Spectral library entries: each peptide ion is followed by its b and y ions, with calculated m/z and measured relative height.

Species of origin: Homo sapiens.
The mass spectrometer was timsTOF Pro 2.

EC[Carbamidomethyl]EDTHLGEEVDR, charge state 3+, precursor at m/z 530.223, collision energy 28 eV
290.081 ... 4 [b2]
290.146 ... 18 [y2]
389.214 ... 15 [y3]
477.736 ... 16 [y8²⁺]
518.257 ... 28 [y4]
528.259 ... 50 [y9²⁺]
585.773 ... 68 [y10²⁺]
635.198 ... 7 [b5]
647.299 ... 9 [y5]
650.294 ... 100 [y11²⁺]
704.321 ... 44 [y6]
730.310 ... 14 [y12²⁺]
817.405 ... 24 [y7]
954.464 ... 11 [y8]
1055.512 ... 11 [y9]

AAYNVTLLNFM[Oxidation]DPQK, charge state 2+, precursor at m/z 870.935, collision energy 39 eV
372.224 ... 100 [y3]
420.188 ... 56 [b4]
519.256 ... 53 [b5]
620.304 ... 67 [b6]
634.286 ... 55 [y5]
733.388 ... 15 [b7]
895.398 ... 18 [y7]
1008.482 ... 38 [y8]
1121.566 ... 44 [y9]
1222.614 ... 59 [y10]

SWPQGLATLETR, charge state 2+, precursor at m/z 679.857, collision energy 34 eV
274.119 ... 83 [b2]
499.230 ... 100 [b4]
619.341 ... 52 [y5]
690.378 ... 62 [y6]
803.462 ... 25 [y7]
860.484 ... 60 [y8]
1085.595 ... 73 [y10]

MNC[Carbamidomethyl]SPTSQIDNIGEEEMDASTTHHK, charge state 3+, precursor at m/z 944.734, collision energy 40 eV
246.091 ... 33 [b2]
406.121 ... 100 [b3]
421.231 ... 36 [y3]
493.153 ... 83 [b4]
578.756 ... 33 [y10²⁺]
623.326 ... 77 [y5]
691.254 ... 53 [b6]
710.358 ... 14 [y6]
736.310 ... 99 [y13²⁺]
778.286 ... 16 [b7]
792.852 ... 56 [y14²⁺]
896.422 ... 49 [y8]
1027.463 ... 31 [y9]
1170.524 ... 33 [y21²⁺]
1214.040 ... 70 [y22²⁺]
1294.055 ... 49 [y23²⁺]
1471.612 ... 29 [y13]

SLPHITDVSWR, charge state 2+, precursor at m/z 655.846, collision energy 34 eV
298.176 ... 56 [b3]
361.198 ... 60 [y2]
435.235 ... 24 [b4]
448.230 ... 37 [y3]
547.299 ... 71 [y4]
548.319 ... 52 [b5]
649.367 ... 19 [b6]
662.326 ... 24 [y5]
763.373 ... 100 [y6]
764.394 ... 55 [b7]
876.457 ... 57 [y7]
950.494 ... 25 [b9]
1013.516 ... 9 [y8]
1110.569 ... 25 [y9]
1136.573 ... 10 [b10]

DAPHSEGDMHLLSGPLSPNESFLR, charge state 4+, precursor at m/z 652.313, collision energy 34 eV
284.124 ... 35 [b3]
288.203 ... 24 [y2]
383.198 ... 36 [y6²⁺]
421.183 ... 28 [b4]
431.725 ... 96 [y7²⁺]
435.271 ... 32 [y3]
475.241 ... 21 [y8²⁺]
522.303 ... 19 [y4]
539.206 ... 42 [b10²⁺]
595.748 ... 100 [b11²⁺]
637.258 ... 22 [b6]
651.346 ... 60 [y5]
652.290 ... 22 [b12²⁺]
652.336 ... 50 [y12²⁺]
694.279 ... 43 [b7]
695.806 ... 38 [b13²⁺]
724.317 ... 28 [b14²⁺]
765.389 ... 38 [y6]
772.844 ... 48 [b15²⁺]
809.306 ... 10 [b8]
829.386 ... 52 [b16²⁺]
862.442 ... 42 [y7]
872.902 ... 35 [b17²⁺]
940.346 ... 11 [b9]
949.474 ... 11 [y8]
1062.558 ... 21 [y9]
1077.405 ... 10 [b10]

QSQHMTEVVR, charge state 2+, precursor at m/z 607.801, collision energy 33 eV
274.187 ... 34 [y2]
373.256 ... 73 [y3]
481.215 ... 39 [b4]
502.298 ... 37 [y4]
603.346 ... 100 [y5]
734.387 ... 66 [y6]
871.445 ... 19 [y7]

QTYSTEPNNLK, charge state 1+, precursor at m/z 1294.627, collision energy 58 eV
230.114 ... 22 [b2]
488.283 ... 8 [y4]
581.257 ... 41 [b5]
585.336 ... 100 [y5]
710.299 ... 17 [b6]
714.378 ... 27 [y6]
815.426 ... 15 [y7]
902.458 ... 7 [y8]
1065.521 ... 25 [y9]
1148.522 ... 29 [b10]
1166.569 ... 7 [y10]

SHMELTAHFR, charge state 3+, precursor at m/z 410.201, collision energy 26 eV
225.098 ... 80 [b2]
265.645 ... 87 [y4²⁺]
316.169 ... 67 [y5²⁺]
322.187 ... 95 [y2]
350.160 ... 90 [b6²⁺]
356.139 ... 90 [b3]
372.711 ... 100 [y6²⁺]
459.246 ... 90 [y3]
485.181 ... 48 [b4]
502.753 ... 71 [y8²⁺]
530.283 ... 69 [y4]
598.265 ... 23 [b5]
631.331 ... 43 [y5]
744.415 ... 16 [y6]
770.350 ... 38 [b7]

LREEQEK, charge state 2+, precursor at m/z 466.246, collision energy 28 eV
270.192 ... 41 [b2]
276.155 ... 46 [y2]
399.235 ... 28 [b3]
404.214 ... 36 [y3]
528.278 ... 100 [b4]
656.336 ... 72 [b5]
662.299 ... 51 [y5]
785.379 ... 85 [b6]
818.400 ... 55 [y6]

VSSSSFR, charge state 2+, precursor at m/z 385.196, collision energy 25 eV
322.187 ... 5 [y2]
409.219 ... 9 [y3]
496.251 ... 28 [y4]
583.283 ... 100 [y5]
670.315 ... 69 [y6]

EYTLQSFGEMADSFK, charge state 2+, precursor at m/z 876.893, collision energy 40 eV
293.113 ... 33 [b2]
381.213 ... 45 [y3]
394.161 ... 100 [b3]
496.240 ... 68 [y4]
507.245 ... 72 [b4]
567.277 ... 66 [y5]
635.304 ... 42 [b5]
698.318 ... 52 [y6]
722.336 ... 56 [b6]
827.360 ... 9 [y7]
869.404 ... 30 [b7]
884.382 ... 44 [y8]
1031.450 ... 33 [y9]
1118.482 ... 9 [y10]
1246.541 ... 46 [y11]
1359.625 ... 9 [y12]